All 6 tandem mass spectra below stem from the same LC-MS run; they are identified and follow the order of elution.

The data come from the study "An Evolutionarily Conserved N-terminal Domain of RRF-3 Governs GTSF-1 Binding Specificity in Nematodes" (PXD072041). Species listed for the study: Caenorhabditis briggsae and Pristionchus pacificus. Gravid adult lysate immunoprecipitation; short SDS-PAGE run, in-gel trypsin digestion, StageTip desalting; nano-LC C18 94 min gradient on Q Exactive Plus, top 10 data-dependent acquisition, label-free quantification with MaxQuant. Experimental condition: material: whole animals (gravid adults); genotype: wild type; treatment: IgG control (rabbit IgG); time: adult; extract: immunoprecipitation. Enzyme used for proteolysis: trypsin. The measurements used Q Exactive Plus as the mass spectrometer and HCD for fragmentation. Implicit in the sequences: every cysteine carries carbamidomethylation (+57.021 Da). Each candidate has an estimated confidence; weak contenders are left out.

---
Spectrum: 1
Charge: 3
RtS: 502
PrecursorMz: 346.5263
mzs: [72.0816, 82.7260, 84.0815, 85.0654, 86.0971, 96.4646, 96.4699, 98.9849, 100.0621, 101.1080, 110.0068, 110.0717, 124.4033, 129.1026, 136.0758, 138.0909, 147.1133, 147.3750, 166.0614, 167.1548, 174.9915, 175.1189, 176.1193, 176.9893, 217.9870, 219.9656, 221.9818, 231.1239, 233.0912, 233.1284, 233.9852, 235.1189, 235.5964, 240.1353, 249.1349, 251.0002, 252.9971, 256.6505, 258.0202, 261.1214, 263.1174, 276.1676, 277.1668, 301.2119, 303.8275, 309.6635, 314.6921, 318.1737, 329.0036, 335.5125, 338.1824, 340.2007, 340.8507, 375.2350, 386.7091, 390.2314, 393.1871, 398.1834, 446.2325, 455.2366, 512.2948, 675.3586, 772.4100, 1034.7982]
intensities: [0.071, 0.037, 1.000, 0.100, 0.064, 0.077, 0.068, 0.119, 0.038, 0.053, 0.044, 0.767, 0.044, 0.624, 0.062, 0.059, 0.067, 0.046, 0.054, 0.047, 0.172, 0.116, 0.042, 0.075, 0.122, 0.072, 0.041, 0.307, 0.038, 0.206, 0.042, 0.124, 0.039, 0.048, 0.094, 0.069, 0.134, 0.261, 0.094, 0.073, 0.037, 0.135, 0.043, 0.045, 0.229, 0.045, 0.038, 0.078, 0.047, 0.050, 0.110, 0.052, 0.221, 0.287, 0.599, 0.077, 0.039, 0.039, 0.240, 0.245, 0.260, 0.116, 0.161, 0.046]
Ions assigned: y1 +R at 175.1189 | y2 +T at 276.1676 | y3 +V at 375.2350 | y4 +H at 512.2948 | y4++ at 256.6505 | y5 +Y at 675.3586 | y5++ at 338.1824 | y6 +P at 772.4100 | y6++ at 386.7091 | y7++ +H at 455.2366 | y7+++ at 303.8275 | y7-H2O++ at 446.2325 | b2-NH3 at 249.1349 | a1 at 101.1080 | prec-NH3+++ at 340.8507 | int. PY-CO at 233.1284 | int. HP at 235.1189 | int. PY at 261.1214 | int. HPY at 398.1834 | immonium V at 72.0816 | immonium K-NH3 at 84.0815 | immonium H at 110.0717 | immonium Y at 136.0758
Best hit: KHPYHVTR
How sure: high
Formula: C47H72N16O11
Explained intensity: 62%

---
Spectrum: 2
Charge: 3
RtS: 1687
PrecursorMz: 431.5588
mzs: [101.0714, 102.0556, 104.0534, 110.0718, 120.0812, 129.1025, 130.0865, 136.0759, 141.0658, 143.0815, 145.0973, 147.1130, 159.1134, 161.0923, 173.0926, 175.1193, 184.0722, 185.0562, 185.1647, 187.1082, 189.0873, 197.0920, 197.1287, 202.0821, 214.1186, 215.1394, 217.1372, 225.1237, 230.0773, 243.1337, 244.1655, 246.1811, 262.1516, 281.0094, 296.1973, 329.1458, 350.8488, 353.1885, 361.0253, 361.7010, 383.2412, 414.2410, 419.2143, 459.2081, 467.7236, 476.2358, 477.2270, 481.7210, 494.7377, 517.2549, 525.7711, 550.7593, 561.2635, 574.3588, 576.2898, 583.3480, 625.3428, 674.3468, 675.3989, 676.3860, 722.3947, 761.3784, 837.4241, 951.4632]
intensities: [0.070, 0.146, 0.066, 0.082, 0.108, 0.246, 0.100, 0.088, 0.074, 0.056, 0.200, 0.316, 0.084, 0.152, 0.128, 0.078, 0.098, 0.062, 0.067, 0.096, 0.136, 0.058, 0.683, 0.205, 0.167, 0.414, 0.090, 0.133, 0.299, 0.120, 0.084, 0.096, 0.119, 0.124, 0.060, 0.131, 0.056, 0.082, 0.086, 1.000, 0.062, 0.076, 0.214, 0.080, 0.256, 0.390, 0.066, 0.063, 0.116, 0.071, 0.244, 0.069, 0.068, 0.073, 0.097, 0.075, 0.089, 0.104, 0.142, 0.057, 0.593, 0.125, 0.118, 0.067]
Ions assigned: y1 +K at 147.1130 | y2 +V at 246.1811 | y3 +H at 383.2412 | y5 +NQ at 625.3428 | y6 +P at 722.3947 | y6++ at 361.7010 | y7 +D at 837.4241 | y7++ at 419.2143 | y8 +N at 951.4632 | y8++ at 476.2358 | y9++ +V at 525.7711 | y9+++ at 350.8488 | b2 +EL at 243.1337 | y1-H2O at 129.1025 | y1-NH3 at 130.0865 | y6-NH3++ at 353.1885 | y8-NH3++ at 467.7236 | y9-NH3++ at 517.2549 | b2-H2O at 225.1237 | a1 at 102.0556 | a2 at 215.1394 | int. ND-CO at 202.0821 | int. VN at 214.1186 | int. ND at 230.0773 | int. VND at 329.1458 | int. PNQHV at 576.2898 | immonium Q at 101.0714 | immonium H at 110.0718
Best hit: ELVNDPNQHVK
How sure: high
Formula: C55H89N17O19
Explained intensity: 60%
Protein match: Protein phosphatase PP2A regulatory subunit A (WBGene00107004, A0A2A6B4H6)

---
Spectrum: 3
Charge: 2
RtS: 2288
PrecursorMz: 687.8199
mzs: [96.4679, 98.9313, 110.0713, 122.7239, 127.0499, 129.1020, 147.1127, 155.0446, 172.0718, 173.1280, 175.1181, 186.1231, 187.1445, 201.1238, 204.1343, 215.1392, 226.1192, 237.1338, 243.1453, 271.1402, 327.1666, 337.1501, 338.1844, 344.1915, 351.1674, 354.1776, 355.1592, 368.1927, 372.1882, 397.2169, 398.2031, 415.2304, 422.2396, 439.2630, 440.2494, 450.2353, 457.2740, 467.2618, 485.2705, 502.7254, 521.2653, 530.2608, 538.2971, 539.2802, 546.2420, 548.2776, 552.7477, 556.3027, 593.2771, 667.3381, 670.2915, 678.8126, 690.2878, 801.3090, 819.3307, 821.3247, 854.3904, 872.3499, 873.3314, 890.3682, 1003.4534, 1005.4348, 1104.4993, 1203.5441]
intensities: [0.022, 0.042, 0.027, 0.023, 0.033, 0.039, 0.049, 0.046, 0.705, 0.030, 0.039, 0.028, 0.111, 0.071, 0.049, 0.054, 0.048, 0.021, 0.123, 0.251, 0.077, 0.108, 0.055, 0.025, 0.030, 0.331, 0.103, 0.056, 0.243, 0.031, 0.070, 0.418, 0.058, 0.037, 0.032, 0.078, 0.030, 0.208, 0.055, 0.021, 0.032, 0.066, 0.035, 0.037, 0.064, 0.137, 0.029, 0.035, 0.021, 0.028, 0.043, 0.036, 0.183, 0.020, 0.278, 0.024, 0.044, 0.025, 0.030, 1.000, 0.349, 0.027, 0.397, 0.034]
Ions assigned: y1 +K at 147.1127 | y2 +G at 204.1343 | y4 +PN at 415.2304 | y5 +D at 530.2608 | y6 +C at 690.2878 | y7 +E at 819.3307 | y8 +A at 890.3682 | y9 +I at 1003.4534 | y10 +T at 1104.4993 | y10++ at 552.7477 | b2 +GN at 172.0718 | b3 +V at 271.1402 | b4 +T at 372.1882 | b5 +I at 485.2705 | y1-H2O at 129.1020 | y2-H2O at 186.1231 | y4-H2O at 397.2169 | y4-NH3 at 398.2031 | y8-H2O at 872.3499 | y11-H2O++ at 593.2771 | b2-NH3 at 155.0446 | b4-H2O at 354.1776 | b4-NH3 at 355.1592 | b5-H2O at 467.2618 | b6-H2O at 538.2971 | b6-NH3 at 539.2802 | b7-H2O at 667.3381 | a3 at 243.1453 | a4 at 344.1915 | a5 at 457.2740 | prec-H2O++ at 678.8126 | int. VT-CO at 173.1280 | int. TI-CO at 187.1445 | int. VT at 201.1238 | int. TI at 215.1392
Best hit: GNVTIAECDPNGK
How sure: high
Formula: C55H91N17O22S
Explained intensity: 81%
Protein match: Uncharacterized protein (WBGene00305167, A0A8R1ZCF7)

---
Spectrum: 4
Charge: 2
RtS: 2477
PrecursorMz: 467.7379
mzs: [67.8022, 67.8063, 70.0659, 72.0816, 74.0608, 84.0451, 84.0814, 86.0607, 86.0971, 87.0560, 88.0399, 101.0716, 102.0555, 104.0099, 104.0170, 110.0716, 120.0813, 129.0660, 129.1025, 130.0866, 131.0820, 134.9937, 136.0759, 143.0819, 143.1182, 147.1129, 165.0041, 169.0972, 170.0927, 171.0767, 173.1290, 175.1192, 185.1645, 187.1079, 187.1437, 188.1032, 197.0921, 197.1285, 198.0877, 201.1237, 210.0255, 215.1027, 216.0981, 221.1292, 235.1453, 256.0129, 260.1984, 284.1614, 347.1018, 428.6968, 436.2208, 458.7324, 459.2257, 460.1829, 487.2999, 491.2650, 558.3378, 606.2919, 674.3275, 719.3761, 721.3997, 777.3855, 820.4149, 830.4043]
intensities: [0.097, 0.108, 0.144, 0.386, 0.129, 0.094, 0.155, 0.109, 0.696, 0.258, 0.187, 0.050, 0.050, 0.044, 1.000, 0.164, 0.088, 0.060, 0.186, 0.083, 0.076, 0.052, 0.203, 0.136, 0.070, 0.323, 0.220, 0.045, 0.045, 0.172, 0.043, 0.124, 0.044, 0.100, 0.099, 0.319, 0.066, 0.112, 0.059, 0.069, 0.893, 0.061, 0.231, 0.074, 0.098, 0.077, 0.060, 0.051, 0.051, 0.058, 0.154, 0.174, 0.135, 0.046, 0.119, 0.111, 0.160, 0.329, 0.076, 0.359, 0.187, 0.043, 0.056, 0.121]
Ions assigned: y1 +K at 147.1129 | y2 +L at 260.1984 | y4 +CA at 491.2650 | y5 +D at 606.2919 | y6 +L at 719.3761 | b2 +NT at 216.0981 | y1-H2O at 129.1025 | y1-NH3 at 130.0866 | b2-H2O at 198.0877 | a1 at 87.0560 | a2 at 188.1032 | prec-H2O++ at 458.7324 | prec-NH3++ at 459.2257 | int. DCA at 347.1018 | int. LDCA at 460.1829 | immonium T at 74.0608 | immonium K-NH3 at 84.0814 | immonium L/I at 86.0971 | immonium D at 88.0399
Best hit: NTLDCALK
How sure: high
Formula: C38H67N11O14S
Explained intensity: 38%
Protein match: Mitochondrial carrier protein (WBGene00275496, A0A2A6BRV4)

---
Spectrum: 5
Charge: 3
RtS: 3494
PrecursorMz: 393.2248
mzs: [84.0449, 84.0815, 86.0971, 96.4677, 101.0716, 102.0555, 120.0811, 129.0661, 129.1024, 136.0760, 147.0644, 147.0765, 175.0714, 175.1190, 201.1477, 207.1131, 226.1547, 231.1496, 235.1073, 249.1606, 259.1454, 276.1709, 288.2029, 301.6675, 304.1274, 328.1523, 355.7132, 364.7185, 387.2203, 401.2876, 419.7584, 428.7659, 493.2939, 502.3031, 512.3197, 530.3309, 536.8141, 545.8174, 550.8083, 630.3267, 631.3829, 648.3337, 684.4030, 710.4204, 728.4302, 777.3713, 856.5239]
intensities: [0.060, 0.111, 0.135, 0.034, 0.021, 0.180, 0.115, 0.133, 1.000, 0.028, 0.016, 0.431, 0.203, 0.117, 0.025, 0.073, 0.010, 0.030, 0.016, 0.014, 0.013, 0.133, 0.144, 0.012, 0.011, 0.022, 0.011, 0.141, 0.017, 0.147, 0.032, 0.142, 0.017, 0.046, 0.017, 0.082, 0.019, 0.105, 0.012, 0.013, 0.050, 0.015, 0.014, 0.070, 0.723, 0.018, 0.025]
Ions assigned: y1 +R at 175.1190 | y2 +L at 288.2029 | y3 +I at 401.2876 | y3++ at 201.1477 | y4 +E at 530.3309 | y5 +T at 631.3829 | y6 +P at 728.4302 | y6++ at 364.7185 | y7 +K at 856.5239 | y7++ at 428.7659 | y8++ +F at 502.3031 | y9++ +S at 545.8174 | b2 +SS at 175.0714 | b6 at 648.3337 | b7 +E at 777.3713 | y4-H2O at 512.3197 | y6-H2O at 710.4204 | y6-H2O++ at 355.7132 | y7-H2O++ at 419.7584 | y8-H2O++ at 493.2939 | y9-H2O++ at 536.8141 | b3-H2O at 304.1274 | b6-H2O at 630.3267 | a2 at 147.0765 | prec-H2O+++ at 387.2203 | int. SF-CO at 207.1131 | int. KP at 226.1547 | int. SF at 235.1073 | int. FK at 276.1709 | int. PTE at 328.1523 | immonium E-H2O at 84.0449 | immonium K-NH3 at 84.0815 | immonium L/I at 86.0971 | immonium E at 102.0555 | immonium F at 120.0811
Best hit: SSFKPTEILR
How sure: high
Formula: C53H88N14O16
Explained intensity: 72%

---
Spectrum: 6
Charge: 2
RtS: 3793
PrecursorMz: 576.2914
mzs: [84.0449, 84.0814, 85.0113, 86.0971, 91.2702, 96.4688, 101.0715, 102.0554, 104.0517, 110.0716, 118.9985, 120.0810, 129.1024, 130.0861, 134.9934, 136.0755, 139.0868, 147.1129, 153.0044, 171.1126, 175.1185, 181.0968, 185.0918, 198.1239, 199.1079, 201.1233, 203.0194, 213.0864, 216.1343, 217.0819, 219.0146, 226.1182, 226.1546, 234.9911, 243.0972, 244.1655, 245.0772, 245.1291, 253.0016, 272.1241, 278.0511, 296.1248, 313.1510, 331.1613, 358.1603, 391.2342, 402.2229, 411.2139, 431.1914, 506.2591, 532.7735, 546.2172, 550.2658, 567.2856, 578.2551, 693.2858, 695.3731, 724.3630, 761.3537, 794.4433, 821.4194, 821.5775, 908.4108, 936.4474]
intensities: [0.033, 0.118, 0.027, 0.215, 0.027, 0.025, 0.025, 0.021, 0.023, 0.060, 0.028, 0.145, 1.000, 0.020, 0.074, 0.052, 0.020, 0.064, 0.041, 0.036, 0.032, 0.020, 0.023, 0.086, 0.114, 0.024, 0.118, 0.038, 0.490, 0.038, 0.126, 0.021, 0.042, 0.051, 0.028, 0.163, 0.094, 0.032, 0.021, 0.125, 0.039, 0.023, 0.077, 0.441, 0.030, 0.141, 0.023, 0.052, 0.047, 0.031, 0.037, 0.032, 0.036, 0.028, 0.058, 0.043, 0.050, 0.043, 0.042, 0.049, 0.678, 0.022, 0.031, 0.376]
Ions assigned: y1 +K at 147.1129 | y2 +P at 244.1655 | y3 +F at 391.2342 | y4 +D at 506.2591 | y6 +FA at 724.3630 | y7 +P at 821.4194 | y7++ at 411.2139 | y8 +D at 936.4474 | y9++ +K at 532.7735 | b2 +SK at 216.1343 | b3 +D at 331.1613 | b7 at 761.3537 | b8 +F at 908.4108 | y1-H2O at 129.1024 | y1-NH3 at 130.0861 | y2-H2O at 226.1546 | b2-H2O at 198.1239 | b2-NH3 at 199.1079 | b3-H2O at 313.1510 | prec-H2O++ at 567.2856 | int. DP-CO at 185.0918 | int. DP at 213.0864 | int. PF at 245.1291 | int. DPFA at 431.1914 | immonium K-NH3 at 84.0814 | immonium F at 120.0810
Best hit: SKDPFADFPK
How sure: high
Formula: C54H78N12O16
Explained intensity: 71%
Protein match: eEF-1B gamma (WBGene00099931, A0A2A6CSP6)